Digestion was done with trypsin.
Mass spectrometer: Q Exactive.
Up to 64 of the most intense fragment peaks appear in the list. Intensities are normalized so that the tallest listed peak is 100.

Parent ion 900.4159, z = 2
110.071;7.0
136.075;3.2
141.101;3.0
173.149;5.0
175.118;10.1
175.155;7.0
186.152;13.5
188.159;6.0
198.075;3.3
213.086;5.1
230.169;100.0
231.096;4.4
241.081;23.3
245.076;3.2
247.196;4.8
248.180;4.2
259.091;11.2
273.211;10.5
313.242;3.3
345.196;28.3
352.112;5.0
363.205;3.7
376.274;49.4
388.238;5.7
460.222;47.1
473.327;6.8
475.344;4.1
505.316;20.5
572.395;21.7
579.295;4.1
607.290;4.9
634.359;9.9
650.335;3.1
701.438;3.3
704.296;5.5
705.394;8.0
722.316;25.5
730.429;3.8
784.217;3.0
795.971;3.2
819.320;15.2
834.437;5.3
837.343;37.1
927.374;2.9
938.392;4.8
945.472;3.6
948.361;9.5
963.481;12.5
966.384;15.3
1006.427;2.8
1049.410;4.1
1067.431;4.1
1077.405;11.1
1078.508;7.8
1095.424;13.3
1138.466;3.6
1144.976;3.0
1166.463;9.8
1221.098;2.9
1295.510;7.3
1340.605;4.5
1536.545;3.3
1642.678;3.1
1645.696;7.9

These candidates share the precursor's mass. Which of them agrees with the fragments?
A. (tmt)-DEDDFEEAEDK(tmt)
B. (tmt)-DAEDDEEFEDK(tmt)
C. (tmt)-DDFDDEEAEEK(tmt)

Option: C; peptide: (tmt)-DDFDDEEAEEK(tmt). The counts of b and y ions that match are 3 for A, 2 for B and 17 for C.

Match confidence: 99%
Ions assigned: 230.169 tag ion, 231.096 EE-CO internal, 241.081 EE-H2O internal, 245.076 DE internal, 259.091 EE internal, 345.196 b1, 376.274 y1, 460.222 b2, 505.316 y2, 579.295 a3, 607.290 b3, 634.359 y3, 705.394 y4, 722.316 b4, 834.437 y5, 837.343 b5, 938.392 a6, 945.472 y6-H2O, 963.481 y6, 966.384 b6, 1067.431 a7, 1078.508 y7, 1095.424 b7, 1138.466 a8, 1166.463 b8, 1295.510 b9, 1340.605 y9